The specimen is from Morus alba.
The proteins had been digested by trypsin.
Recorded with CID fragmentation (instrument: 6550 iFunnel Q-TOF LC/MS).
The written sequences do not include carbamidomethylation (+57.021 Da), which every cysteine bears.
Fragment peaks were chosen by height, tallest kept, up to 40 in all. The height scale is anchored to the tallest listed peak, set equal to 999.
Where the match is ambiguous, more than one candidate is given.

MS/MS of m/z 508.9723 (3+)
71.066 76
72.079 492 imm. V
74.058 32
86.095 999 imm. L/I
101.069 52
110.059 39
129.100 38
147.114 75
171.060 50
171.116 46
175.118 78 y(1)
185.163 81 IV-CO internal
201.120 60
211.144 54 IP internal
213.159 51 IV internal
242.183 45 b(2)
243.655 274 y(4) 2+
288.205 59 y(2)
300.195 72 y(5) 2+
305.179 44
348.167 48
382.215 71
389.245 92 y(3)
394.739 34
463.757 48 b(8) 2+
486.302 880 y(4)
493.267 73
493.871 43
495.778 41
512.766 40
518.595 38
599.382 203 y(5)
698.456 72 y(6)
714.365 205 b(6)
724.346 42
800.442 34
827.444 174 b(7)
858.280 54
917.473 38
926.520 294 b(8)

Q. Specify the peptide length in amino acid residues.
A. The peptide is 13 residues long.

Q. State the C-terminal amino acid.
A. Arginine, symbol R.

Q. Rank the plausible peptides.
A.
#1 LKDELDIVIPTIR: almost certain, 99%

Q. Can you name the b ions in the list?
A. b2, b6, b7 and b8.

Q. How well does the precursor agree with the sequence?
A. With a calculated m/z of 508.9714, the error comes to +1.8 ppm.

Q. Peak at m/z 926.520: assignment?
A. m/z 926.520 represents b(8), namely the first 8 residues (LKDELDIV), charge 1+.

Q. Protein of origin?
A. UDP-arabinopyranose mutase (L484_007366, W9QXM6, Morus notabilis), residues 12 to 24; it is shared, with other genes numbering 2.